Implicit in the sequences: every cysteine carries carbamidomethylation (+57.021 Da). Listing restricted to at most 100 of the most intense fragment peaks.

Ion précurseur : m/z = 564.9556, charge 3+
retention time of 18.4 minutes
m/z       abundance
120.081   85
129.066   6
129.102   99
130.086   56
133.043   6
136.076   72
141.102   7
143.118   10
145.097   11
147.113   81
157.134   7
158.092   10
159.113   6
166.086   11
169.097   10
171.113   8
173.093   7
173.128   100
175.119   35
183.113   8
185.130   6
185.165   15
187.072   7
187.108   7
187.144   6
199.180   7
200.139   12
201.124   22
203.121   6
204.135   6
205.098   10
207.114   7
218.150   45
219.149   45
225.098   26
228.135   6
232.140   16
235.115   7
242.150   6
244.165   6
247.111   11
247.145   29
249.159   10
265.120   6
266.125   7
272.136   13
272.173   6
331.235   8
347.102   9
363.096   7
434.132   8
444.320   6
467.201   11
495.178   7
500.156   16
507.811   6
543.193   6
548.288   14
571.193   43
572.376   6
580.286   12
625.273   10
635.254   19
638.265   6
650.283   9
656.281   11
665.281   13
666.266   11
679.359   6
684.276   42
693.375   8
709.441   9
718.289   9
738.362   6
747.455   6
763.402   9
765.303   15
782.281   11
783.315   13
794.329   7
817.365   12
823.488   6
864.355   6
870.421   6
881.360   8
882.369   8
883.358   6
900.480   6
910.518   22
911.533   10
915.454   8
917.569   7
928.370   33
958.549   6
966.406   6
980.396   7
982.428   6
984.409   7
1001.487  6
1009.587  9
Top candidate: HSCDALVSNHQLIAK
Match probability: 0.99
PTMs: only the fixed ones
Monoisotopic mass: 1691.8413 Da
Mass error: +2.1 ppm
Intensity explained: 39%
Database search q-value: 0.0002
Species: Gallus gallus
Order not shown by the fragments: H1-S2, C3-D4
Assigned peaks: y1-H2O at 129.10, y1 at 147.11, y1-NH3 at 130.09, y2 at 218.15, b5 at 571.19, b6 at 684.28, b2 at 225.10, y2-NH3 at 201.12, y8 at 910.52, b4 at 500.16, y2-H2O at 200.14, b6-H2O at 666.27, int SNHQ at 467.20, a6 at 656.28, b11(2+) at 625.27, y6 at 709.44, y9 at 1009.59, int CDA at 347.10, int SCDA at 434.13, y3 at 331.24, int SCD at 363.10, b9 at 984.41, b9-H2O at 966.41, b13(2+) at 738.36, y7 at 823.49, y5 at 572.38, y4 at 444.32, imm C(cam) at 133.04

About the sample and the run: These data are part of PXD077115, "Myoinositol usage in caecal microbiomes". Sample origin: Gallus gallus. Culture cell pellets washed in PBS, lysed in SDS buffer, SDS-PAGE with in-gel trypsin digestion, C18 stage-tip cleanup; label-free LC-MS/MS on Orbitrap; protein-SIP analysis with Sipros4. The sample: material: enrichment culture cell pellet from caecal digesta; treatment: 13C-labelled myo-inositol, 1 mM; dose: 1 mM; time: 8 hour incubation; medium: anaerobic minimal medium, 39 °C. Proteins were cut into peptides with trypsin. Spectra were recorded on Q Exactive HF using HCD fragmentation.